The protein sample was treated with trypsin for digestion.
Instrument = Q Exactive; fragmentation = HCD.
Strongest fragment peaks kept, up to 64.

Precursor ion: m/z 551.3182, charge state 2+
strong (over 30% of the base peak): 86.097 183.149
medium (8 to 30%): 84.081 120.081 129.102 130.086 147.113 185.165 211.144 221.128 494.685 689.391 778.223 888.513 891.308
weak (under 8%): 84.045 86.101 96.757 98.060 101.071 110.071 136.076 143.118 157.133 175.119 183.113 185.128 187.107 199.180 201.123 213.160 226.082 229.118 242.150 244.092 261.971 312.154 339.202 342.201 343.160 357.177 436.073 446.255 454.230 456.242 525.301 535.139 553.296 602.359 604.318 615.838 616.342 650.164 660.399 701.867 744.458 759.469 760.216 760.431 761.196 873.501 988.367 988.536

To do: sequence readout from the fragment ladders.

Precursor m/z 551.3182, charge 2+, neutral mass 1100.622 Da.

y ions in order from the C-terminus, measured from water plus a proton (19.018):
y1 175.119: +156.101 = R
y? 602.359: +427.240 = a gap that this step does not resolve
y? 689.391: +87.032 = S
y? 760.431: +71.040 = A
y? 873.501: +113.070 = L/I
y? 988.536: +115.035 = D
How far from the last y ion to MH+? 113.09 = L/I

Starting from a proton (1.007), the b series reads from the N-terminus:
b2 229.118: +228.111 = a gap that could be D + L/I, or E + V, or M + P
b3 342.201: +113.083 = L/I

The steps fix LDLAS[427.240 Da]R, where a mass stands for residues that they leave open. L is written for L/I.

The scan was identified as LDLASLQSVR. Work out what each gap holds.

LQSV accounts for the 427.240 gap (calc. 427.243).
Whole peptide: calculated 1100.619 Da, measured 1100.622.

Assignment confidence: 0.99
Marked peaks: 86.097 = Imm-L/I | 689.391 = y6 | 229.118 = b2 | 101.071 = Imm-Q | 175.119 = y1 | 201.123 = a2 | 342.201 = b3 | 760.431 = y7 | 84.045 = Imm-Q-NH3 | 873.501 = y8 | 602.359 = y5 | 988.536 = y9